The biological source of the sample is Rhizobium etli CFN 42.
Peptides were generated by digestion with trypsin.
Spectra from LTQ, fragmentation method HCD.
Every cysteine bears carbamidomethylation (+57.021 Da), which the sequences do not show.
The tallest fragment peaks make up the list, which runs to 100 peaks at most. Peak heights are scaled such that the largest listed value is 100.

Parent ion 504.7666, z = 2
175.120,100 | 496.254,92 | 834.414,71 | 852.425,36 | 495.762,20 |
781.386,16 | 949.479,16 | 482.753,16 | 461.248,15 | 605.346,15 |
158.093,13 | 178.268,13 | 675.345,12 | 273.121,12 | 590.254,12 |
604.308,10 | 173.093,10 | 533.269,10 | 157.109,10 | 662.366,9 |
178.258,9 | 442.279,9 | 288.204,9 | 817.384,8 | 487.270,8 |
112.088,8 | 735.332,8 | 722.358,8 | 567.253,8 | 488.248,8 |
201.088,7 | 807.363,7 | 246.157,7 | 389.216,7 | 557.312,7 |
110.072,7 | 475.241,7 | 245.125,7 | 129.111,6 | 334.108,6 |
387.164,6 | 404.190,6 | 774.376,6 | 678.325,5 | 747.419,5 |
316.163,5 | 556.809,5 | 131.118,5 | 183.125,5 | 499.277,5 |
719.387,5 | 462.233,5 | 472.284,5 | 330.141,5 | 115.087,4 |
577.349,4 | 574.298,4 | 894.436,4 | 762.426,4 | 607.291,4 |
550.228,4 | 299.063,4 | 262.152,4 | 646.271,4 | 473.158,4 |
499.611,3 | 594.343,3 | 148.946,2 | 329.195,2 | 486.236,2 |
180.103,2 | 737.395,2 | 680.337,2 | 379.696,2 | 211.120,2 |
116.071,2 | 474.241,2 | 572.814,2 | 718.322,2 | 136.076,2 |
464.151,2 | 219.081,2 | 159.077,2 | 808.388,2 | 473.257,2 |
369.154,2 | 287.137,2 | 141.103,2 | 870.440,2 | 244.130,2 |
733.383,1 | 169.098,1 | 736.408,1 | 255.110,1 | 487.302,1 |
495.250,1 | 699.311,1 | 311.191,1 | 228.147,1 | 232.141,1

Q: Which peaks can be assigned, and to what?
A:
175.120: y1 +R
404.190: y4 +GGD
567.253: y5 +Y
680.337: y6 +L
781.386: y7 +T
852.425: y8 +A
228.147: b2 +RA
329.195: b3 +T
442.279: b4 +L
605.346: b5 +Y
662.366: b6 +G
719.387: b7 +G
834.414: b8 +D
157.109: y1-H2O
158.093: y1-NH3
273.121: y2-NH3
330.141: y3-NH3
387.164: y4-NH3
550.228: y5-NH3
211.120: b2-NH3
817.384: b8-NH3
577.349: a5
495.762: p-H2O²⁺
496.254: p-NH3²⁺
173.093: int(AT)
112.088: R-NH3 immonium
136.076: Y immonium

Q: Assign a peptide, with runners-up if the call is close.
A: {"RATLYGGDR": "secure"}

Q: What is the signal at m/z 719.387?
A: Identity of m/z 719.387: b7 - the first 7 residues (RATLYGG), charge 1+.

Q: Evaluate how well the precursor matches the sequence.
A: The calculated value is m/z 504.7647, and the resulting error is +3.8 ppm.

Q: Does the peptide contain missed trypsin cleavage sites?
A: Missed sites: 1, after R1.